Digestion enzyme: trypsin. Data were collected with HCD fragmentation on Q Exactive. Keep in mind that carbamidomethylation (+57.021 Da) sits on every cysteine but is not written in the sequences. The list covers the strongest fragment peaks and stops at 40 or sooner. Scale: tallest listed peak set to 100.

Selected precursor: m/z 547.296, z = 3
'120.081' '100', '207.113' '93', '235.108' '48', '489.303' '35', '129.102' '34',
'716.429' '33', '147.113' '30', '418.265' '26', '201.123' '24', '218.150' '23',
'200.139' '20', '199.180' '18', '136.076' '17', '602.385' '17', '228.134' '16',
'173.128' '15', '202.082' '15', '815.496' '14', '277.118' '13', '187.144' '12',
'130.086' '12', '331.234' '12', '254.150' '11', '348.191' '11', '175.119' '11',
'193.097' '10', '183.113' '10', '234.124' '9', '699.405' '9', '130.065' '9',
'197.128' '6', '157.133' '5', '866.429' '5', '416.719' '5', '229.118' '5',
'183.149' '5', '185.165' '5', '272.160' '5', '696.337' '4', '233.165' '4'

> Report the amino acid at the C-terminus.
K = lysine.

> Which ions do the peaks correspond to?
{"y1": 147.113, "y2": 218.150, "y3": 331.234, "y4": 418.265, "y5": 489.303, "y6": 602.385, "y7": 716.429, "y8": 815.496, "b2": 235.108, "b3": 348.191, "b6": 696.337, "y1-H2O": 129.102, "y1-NH3": 130.086, "y2-H2O": 200.139, "y2-NH3": 201.123, "y7-NH3": 699.405, "a2": 207.113, "SN internal": 202.082, "NL internal": 228.134, "EV internal": 229.118, "LAS-H2O internal": 254.150, "LAS internal": 272.160, "FE internal": 277.118, "immonium F": 120.081}

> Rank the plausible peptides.
SFLSNFEVNLASLAK (confidence 0.99)

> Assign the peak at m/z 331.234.
m/z 331.234 represents y3, namely the last 3 residues (LAK), charge 1+.

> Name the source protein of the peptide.
Glutamate synthase [NADPH] large chain (gltB, B6EKZ4), residues 1473 to 1487.